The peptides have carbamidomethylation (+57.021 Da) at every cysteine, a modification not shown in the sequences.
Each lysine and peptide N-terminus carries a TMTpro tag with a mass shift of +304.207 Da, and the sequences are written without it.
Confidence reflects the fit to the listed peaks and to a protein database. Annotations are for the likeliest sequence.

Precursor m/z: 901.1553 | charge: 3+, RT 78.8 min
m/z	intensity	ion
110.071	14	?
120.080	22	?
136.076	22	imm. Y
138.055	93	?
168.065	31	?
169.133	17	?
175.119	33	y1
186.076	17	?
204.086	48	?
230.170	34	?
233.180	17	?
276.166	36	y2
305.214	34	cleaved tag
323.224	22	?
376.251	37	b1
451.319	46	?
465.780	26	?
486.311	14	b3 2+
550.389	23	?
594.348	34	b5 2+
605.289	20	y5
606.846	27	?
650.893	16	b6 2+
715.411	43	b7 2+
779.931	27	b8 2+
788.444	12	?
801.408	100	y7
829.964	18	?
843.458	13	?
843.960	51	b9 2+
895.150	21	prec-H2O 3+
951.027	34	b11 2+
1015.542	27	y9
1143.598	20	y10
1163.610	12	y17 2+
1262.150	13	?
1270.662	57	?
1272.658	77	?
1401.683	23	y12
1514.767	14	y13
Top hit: AYKSELEEQLTPVAEETR, 99%
PTMs: only the fixed ones; Calculated monoisotopic mass: 2700.4467 Da; Explained intensity: 50%; Bonds covered: 11 of 17; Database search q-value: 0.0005; Neutral mass: 2700.444 Da; Order not shown by the fragments: Y2-K3, S4-E5, L10-T11, P12-V13, A14-E16

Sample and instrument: Sample species: Homo sapiens. Protease for the digest: trypsin. Spectra from Orbitrap Exploris 480, fragmentation method HCD.